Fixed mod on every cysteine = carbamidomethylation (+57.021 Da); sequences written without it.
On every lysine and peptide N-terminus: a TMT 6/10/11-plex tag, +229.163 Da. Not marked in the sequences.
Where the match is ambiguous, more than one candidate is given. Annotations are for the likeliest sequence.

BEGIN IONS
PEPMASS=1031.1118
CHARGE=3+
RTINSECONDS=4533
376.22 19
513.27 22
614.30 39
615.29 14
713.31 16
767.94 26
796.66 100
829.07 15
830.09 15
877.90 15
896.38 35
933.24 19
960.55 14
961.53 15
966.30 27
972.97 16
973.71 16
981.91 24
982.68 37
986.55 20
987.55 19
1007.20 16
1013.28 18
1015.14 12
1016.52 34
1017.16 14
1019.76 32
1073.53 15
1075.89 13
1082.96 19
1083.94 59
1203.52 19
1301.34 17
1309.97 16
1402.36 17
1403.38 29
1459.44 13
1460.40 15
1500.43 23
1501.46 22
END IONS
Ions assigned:
m/z 376.22: y1
m/z 513.27: y2
m/z 614.30: y3
m/z 713.31: y4
m/z 1203.52: y8
m/z 767.94: y11++
m/z 796.66: y12++
m/z 896.38: y14++
m/z 1082.96: y17++
m/z 1500.43: b11
m/z 1016.52: y16-H2O++
m/z 1075.89: b18-H3PO4++
m/z 1309.97: b22-H3PO4++
m/z 615.29: y3 13C
m/z 1501.46: b11 13C
Suggested sequence: DGS[Phospho]EQTDEEAEGPFSDDEMVTHK
Chance of being right: 0.65
Alternative assignments: DGSEQT[Phospho]DEEAEGPFSDDEMVTHK 0.35
Species: Mus musculus

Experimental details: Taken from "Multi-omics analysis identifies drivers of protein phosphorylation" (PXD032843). The sample derives from Mus musculus. Experimental condition: strain: Collaborative Cross strains (mixed in multiplex); material: liver; treatment: fasted 6 hours; extract: Fe-NTA phosphopeptide enrichment; multiplexed samples: male and female mice of 58 Collaborative Cross strains plus pooled reference. Digestion protease: trypsin. Fragmentation type: CID. The fragment scans are low resolution (about ±0.5 m/z).